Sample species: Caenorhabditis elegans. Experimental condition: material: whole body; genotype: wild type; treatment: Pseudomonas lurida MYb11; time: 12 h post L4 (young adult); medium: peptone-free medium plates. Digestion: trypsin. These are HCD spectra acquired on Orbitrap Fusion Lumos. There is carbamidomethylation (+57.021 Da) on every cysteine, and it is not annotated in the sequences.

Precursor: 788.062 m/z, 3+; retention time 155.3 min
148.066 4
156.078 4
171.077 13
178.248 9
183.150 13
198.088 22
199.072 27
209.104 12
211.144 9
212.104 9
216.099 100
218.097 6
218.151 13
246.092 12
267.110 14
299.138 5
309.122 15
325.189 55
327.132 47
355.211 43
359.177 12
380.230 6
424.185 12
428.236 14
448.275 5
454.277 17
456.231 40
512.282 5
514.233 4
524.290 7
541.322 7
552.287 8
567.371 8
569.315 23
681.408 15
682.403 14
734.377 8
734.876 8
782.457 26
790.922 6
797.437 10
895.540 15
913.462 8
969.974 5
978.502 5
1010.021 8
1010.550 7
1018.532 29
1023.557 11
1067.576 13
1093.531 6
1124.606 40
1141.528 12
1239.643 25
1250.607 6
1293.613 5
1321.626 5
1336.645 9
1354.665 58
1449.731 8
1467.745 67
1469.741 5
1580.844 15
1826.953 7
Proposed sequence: (+26)-DGQPLNMILDDGGDLTNLVHAK
Conf.: highly likely
Calculated mass: 2361.1635 Da
Intensity explained: 81%
Protein match: Adenosylhomocysteinase (ahcy-1, P27604)
Position in protein: 123-144
Organism: Caenorhabditis elegans
Observed mass: 2361.164 Da
Order taken from the database: D1-G2, N6-M7, G12-D14, N17-L18, A21-K22
Ions assigned:
148.066 4 unassigned
156.078 4 unassigned
171.077 13 a2
178.248 9 unassigned
183.150 13 internal PL-CO
198.088 22 internal TN-H2O
199.072 27 b2
209.104 12 internal HA
211.144 9 internal PL
212.104 9 unassigned
216.099 100 internal TN
218.097 6 internal NM-CO
218.151 13 y2
246.092 12 internal NM
267.110 14 unassigned
299.138 5 a3
309.122 15 b3-H2O
325.189 55 internal PLN
327.132 47 b3
355.211 43 y3
359.177 12 internal LNM
380.230 6 unassigned
424.185 12 b4
428.236 14 unassigned
448.275 5 y8 2+
454.277 17 y4
456.231 40 internal PLNM
512.282 5 unassigned
514.233 4 unassigned
524.290 7 unassigned
541.322 7 unassigned
552.287 8 unassigned
567.371 8 unassigned
569.315 23 internal PLNMI
681.408 15 y6
682.403 14 internal PLNMIL
734.377 8 y14 2+
734.876 8 y14 2+ iso1
782.457 26 y7
790.922 6 y15 2+
797.437 10 unassigned
895.540 15 y8
913.462 8 y17 2+
969.974 5 unassigned
978.502 5 unassigned
1010.021 8 y19-NH3 2+
1010.550 7 unassigned
1018.532 29 y19 2+
1023.557 11 unassigned
1067.576 13 unassigned
1093.531 6 unassigned
1124.606 40 y11
1141.528 12 unassigned
1239.643 25 y12
1250.607 6 unassigned
1293.613 5 unassigned
1321.626 5 unassigned
1336.645 9 y13-H2O
1354.665 58 y13
1449.731 8 y14-H2O
1467.745 67 y14
1469.741 5 unassigned
1580.844 15 y15
1826.953 7 unassigned